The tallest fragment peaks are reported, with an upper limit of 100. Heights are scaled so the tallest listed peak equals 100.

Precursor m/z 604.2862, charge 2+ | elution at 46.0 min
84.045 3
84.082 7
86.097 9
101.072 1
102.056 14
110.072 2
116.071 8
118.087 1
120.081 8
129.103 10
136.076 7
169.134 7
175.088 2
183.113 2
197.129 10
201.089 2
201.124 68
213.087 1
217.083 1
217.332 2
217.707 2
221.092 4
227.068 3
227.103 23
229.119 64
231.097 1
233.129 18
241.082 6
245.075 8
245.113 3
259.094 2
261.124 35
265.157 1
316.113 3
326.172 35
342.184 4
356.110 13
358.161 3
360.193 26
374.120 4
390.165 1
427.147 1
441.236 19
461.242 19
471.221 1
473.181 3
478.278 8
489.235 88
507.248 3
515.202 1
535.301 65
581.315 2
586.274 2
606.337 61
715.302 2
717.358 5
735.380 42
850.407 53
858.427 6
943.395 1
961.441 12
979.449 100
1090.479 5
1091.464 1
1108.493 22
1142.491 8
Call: VEEDEAGGRFV
How sure: 99%
Not ruled out: none found
Mods: none; Formula: C51H78N14O20; Calculated monoisotopic mass: 1206.5517 Da; Intensity explained: 60%; Taxon: Homo sapiens; Residues the ladder does not order: G8-R9
Ions assigned: 84.045 -> imm. E-H2O, 102.056 -> imm. E, 118.087 -> y1+, 120.081 -> imm. F, 201.089 -> internal EA, 201.124 -> a2+, 217.083 -> internal ED-CO, 227.068 -> internal ED-H2O, 229.119 -> b2+, 231.097 -> internal EE-CO, 241.082 -> internal EE-H2O, 245.075 -> internal ED, 259.094 -> internal EE, 265.157 -> y2+, 316.113 -> internal DEA, 356.110 -> internal EED-H2O, 358.161 -> b3+, 374.120 -> internal EED, 478.278 -> y4+, 535.301 -> y5+, 606.337 -> y6+, 735.380 -> y7+, 850.407 -> y8+, 961.441 -> y9-H2O+, 979.449 -> y9+, 1090.479 -> b10+, 1091.464 -> y10-NH3+, 1108.493 -> y10+

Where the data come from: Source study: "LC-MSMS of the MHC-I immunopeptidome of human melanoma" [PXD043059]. Derived from Homo sapiens. Conditions of this sample: extract: MHC class I immunoprecipitated peptides. No protease step here; the peptides were measured undigested. Instrument used: orbitrap.